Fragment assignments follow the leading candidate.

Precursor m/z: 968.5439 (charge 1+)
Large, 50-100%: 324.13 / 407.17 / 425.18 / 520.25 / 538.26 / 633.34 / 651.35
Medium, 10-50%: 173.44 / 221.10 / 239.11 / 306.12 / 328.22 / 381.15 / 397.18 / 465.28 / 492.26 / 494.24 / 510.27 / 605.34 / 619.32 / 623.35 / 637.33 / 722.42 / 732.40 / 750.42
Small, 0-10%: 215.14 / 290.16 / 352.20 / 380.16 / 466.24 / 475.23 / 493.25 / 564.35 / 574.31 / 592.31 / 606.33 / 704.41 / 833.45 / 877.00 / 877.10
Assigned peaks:
b5-H2O	520.25
b6	651.35
b4	425.18
b5	538.26
b4-H2O	407.17
b6-H2O	633.34
b3	324.13
b7	750.42
a5	510.27
b7-H2O	732.40
a6	623.35
int. HT	239.11
a7	722.42
int. HTLL	465.28
int. HT-H2O	221.10
a4	397.18
int. TLL	328.22
int. HTL	352.20
b8-H2O	833.45
int. TL	215.14
Interpretation: GEHTLLVTV - very high
Modifications: none; Chemical formula: C43H73N11O14; Mass error: +2.9 ppm; Backbone bonds with an ion: 5 of 8; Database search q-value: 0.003; From protein: Ragulator complex protein LAMTOR4 (LAMTOR4, Q0VGL1); Location: 71-79; Organism: Homo sapiens

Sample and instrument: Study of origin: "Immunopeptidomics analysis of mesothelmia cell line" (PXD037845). Biological source: Homo sapiens. The experiment did not involve protease digestion of the sample. Acquired on Orbitrap Fusion.